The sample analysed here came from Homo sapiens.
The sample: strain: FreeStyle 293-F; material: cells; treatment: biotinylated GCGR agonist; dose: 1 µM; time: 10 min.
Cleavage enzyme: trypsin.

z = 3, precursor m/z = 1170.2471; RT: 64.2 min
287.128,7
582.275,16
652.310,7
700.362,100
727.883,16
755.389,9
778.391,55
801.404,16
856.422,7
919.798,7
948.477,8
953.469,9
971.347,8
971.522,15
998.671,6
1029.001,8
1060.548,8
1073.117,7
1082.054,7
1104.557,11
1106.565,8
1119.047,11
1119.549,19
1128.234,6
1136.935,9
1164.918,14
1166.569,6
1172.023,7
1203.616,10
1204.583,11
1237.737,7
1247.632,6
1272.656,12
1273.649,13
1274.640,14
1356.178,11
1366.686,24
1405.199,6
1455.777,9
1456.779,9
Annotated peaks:
700.362: y6+
778.391: b8+
1119.549: y22++ isotope
582.275: b6+
727.883: y14++
801.404: y7+
971.522: y9+
1273.649: y26-NH3++
1272.656: b14+
1119.047: y22++
1104.557: b12+
Top candidate: [Carbamidomethyl]-GAMPPAPVPAGTPAPPGPATMMPDGTLGLTPPTTER
How sure: 0.35